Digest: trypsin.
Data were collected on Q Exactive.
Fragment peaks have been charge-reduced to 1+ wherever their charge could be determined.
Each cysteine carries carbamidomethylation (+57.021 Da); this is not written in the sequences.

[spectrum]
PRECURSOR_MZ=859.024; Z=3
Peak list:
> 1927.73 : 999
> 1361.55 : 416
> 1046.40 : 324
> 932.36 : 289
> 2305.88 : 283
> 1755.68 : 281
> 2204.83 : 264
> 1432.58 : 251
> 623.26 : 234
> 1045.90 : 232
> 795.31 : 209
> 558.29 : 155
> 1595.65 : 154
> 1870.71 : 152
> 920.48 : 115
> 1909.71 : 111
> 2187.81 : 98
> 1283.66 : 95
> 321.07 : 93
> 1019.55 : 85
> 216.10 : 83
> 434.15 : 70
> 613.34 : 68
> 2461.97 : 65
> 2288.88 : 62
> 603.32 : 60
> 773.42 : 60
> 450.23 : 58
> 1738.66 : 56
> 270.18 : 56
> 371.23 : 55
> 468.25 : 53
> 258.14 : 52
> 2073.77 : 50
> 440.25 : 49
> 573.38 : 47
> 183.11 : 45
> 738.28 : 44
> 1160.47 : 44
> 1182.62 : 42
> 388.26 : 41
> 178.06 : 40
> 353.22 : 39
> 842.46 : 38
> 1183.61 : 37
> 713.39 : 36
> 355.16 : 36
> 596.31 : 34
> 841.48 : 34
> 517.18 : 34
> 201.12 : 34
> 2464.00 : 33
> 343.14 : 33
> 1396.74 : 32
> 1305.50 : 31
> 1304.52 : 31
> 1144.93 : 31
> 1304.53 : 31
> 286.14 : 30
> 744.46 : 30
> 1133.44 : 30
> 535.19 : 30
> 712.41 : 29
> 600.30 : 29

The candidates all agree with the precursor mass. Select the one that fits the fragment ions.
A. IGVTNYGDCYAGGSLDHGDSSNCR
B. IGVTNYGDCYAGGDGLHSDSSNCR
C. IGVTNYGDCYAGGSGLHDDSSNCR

A, that is, IGVTNYGDCYAGGSLDHGDSSNCR. Matched b and y ions by option: 18 for A, 15 for B and 16 for C.

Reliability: very strong
Marked peaks: 623.26 = y5 | 738.28 = y6 | 795.31 = y7 | 932.36 = y8 | 1160.47 = y10 | 1304.53 = y12 | 1361.55 = y13 | 1432.58 = y14 | 1595.65 = y15 | 1755.68 = y16 | 1870.71 = y17 | 1927.73 = y18 | 1045.90 = y19^2+ | 2204.83 = y20 | 2305.88 = y21 | 2461.97 = y23 | 270.18 = b3 | 371.23 = b4 | 1738.66 = y16-NH3 | 1909.71 = y18-H2O | 2073.77 = y19-NH3 | 2187.81 = y20-NH3 | 1144.93 = y21-NH3^2+ | 353.22 = b4-H2O | 468.25 = b5-NH3 | 183.11 = internal-VT-H2O | 201.12 = internal-VT | 216.10 = internal-TN | 258.14 = internal-GVT | 1046.40 = y19^2+ isotope